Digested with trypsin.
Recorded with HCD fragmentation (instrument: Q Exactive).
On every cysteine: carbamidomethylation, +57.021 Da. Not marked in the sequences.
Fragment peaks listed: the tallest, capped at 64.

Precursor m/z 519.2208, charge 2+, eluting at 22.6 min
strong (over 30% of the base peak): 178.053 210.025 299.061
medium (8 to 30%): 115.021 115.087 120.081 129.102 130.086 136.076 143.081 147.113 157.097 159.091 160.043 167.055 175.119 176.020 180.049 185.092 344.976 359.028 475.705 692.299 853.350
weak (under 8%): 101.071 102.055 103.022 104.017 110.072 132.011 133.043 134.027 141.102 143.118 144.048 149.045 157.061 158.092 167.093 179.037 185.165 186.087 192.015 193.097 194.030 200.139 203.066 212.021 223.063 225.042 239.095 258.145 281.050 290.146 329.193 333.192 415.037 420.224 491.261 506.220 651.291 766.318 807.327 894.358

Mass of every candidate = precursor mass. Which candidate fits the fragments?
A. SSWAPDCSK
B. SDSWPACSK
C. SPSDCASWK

C = SPSDCASWK. Ion matches (b and y): 2 for A, 3 for B and 9 for C.

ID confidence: 99%
Peaks accounted for: 129.102 = y1-18, 130.086 = y1-17, 133.043 = C(cam) immonium, 147.113 = y1, 157.097 = a2, 159.091 = W immonium, 185.092 = b2, 333.192 = y2, 420.224 = y3, 475.705 = y8^2+, 491.261 = y4, 651.291 = y5, 766.318 = y6, 853.350 = y7